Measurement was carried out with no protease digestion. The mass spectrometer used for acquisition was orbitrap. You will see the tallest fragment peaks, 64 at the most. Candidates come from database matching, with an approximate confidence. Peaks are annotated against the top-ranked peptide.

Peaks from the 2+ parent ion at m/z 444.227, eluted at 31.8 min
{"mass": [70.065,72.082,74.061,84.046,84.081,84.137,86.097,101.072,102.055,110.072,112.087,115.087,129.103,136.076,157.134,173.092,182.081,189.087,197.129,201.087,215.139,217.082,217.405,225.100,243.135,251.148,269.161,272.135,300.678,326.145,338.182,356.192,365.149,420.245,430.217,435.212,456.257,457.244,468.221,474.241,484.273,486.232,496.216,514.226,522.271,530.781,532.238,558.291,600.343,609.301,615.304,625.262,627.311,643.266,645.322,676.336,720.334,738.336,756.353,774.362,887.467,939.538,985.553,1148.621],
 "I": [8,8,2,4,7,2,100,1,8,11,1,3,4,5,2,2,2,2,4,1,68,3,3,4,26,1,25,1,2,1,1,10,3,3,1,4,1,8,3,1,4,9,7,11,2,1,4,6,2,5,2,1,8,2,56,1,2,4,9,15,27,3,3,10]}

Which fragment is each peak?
{"74.061": "imm. T", "84.046": "imm. E-H2O", "86.097": "imm. L/I", "102.055": "imm. E", "110.072": "imm. H", "189.087": "int(ST)", "215.139": "a2", "217.082": "int(ES)", "225.100": "int(SH)", "243.135": "b2", "251.148": "y2-H2O", "269.161": "y2", "326.145": "int(TSH)", "338.182": "y3-H2O", "356.192": "y3", "457.244": "y4", "558.291": "y5", "627.311": "y6-H2O", "645.322": "y6", "738.336": "b7-H2O", "756.353": "b7", "774.362": "y7"}

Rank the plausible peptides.
LESTTSHI [99%]